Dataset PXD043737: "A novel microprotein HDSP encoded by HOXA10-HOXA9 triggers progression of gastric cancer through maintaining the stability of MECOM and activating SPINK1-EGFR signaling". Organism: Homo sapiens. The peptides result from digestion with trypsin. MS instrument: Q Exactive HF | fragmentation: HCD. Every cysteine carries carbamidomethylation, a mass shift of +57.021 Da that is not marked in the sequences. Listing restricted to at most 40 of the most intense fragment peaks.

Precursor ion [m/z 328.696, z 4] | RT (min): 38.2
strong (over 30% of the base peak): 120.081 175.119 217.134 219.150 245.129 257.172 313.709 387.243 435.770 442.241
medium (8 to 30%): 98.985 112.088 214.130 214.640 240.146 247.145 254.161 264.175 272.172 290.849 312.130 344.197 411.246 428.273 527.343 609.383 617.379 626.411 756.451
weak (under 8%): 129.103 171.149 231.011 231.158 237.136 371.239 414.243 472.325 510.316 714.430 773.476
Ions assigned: imm. R-NH3 at 112.09; imm. F at 120.08; y1 at 175.12; b2 at 214.13; y3 2+ at 214.64; internal PF-CO at 217.13; internal FV-CO at 219.15; internal PF at 245.13; internal FV at 247.15; internal PR at 254.16; y4 2+ at 264.18; y7 3+ at 290.85; b3-NH3 at 312.13; y5 2+ at 313.71; internal PFV at 344.20; y6 2+ at 387.24; y3-NH3 at 411.25; a4 at 414.24; y3 at 428.27; y7 2+ at 435.77; b4 at 442.24; y4-NH3 at 510.32; y4 at 527.34; y5-NH3 at 609.38; y5 at 626.41; y6-NH3 at 756.45; y6 at 773.48
Interpretation: RGDLPFVVPRR (very strong)
Molecular formula: C59H98N20O14
Matched intensity: 79%
Bond coverage: 7 of 10
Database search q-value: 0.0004
Protein: Myosin-9 (MYH9, P35579)
Species: Homo sapiens
Measured neutral mass: 1310.755 Da
Residues the ladder does not order: R1-G2, D3-L4, P9-R10